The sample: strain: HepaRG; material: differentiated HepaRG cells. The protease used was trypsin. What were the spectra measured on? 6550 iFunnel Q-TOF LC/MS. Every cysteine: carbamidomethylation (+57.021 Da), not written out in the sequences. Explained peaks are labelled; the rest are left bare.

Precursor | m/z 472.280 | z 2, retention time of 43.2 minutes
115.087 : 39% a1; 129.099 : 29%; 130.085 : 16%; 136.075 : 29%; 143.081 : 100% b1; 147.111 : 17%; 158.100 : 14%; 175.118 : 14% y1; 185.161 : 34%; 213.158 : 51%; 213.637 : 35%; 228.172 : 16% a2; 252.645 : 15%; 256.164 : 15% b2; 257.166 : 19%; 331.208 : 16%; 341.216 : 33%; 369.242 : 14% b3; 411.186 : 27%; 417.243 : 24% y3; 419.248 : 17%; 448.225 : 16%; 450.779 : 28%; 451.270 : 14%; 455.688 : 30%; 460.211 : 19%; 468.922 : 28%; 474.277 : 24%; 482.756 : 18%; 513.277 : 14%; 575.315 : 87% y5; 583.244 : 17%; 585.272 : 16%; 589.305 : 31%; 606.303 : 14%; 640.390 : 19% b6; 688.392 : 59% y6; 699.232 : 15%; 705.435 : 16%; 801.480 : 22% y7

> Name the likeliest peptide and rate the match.
(+43.01)-VLLSALER
ID confidence: 90%
Other candidates: n/a

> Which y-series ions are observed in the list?
y1, y3, y5, y6 and y7.

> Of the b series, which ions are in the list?
b1, b2, b3 and b6.

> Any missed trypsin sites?
None present.